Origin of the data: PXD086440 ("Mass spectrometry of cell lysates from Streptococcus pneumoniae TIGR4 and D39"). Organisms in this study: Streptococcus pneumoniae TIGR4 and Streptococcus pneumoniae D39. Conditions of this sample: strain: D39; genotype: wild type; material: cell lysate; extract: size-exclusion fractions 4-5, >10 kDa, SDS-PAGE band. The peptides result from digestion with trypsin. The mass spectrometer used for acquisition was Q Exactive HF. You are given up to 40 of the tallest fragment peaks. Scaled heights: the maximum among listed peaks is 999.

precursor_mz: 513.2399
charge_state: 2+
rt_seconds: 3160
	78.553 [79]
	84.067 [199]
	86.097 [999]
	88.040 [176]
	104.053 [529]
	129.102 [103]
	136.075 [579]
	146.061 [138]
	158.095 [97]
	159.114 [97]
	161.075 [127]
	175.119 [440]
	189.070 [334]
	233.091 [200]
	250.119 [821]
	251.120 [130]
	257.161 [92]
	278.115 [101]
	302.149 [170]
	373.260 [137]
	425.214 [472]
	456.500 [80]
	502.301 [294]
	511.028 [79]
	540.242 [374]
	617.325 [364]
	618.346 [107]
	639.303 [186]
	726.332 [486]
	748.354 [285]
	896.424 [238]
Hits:
* NYMDEVVR [secure, 99%]
Modifications: none; Chemical formula: C43H68N12O15S; Calculated mass: 1024.4648 Da; Cleavages seen: 5 of 7; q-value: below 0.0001; Source protein: DNA polymerase I (polA, P59199); Species: Streptococcus pneumoniae; Precursor neutral mass: 1024.465 Da
Peaks accounted for: 175.119: y1, 373.260: y3, 502.301: y4, 617.325: y5, 748.354: y6, 278.115: b2, 158.095: y1-NH3, 257.161: y2-NH3, 250.119: a2, 88.040: immonium D, 104.053: immonium M, 136.075: immonium Y